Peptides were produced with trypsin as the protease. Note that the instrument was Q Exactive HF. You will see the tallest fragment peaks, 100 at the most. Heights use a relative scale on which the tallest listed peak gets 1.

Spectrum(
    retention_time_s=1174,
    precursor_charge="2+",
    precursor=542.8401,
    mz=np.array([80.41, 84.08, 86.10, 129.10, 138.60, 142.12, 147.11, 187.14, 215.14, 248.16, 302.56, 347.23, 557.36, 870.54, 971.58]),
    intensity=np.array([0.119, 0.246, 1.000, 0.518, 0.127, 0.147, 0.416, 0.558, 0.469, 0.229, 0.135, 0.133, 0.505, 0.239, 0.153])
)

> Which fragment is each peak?
84.08 immonium K-NH3, 86.10 immonium L/I, 129.10 y_1-H2O, 147.11 y_1, 187.14 a_2, 215.14 b_2, 248.16 y_2, 347.23 y_3, 557.36 y_5, 870.54 y_8, 971.58 y_9

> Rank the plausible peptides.
ITGQKPIVTK
Confidence: firm

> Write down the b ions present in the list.
b2.

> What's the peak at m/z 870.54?
The ion y_8 gives the peak at m/z 870.54; it corresponds to the last 8 residues (GQKPIVTK), charge 1+.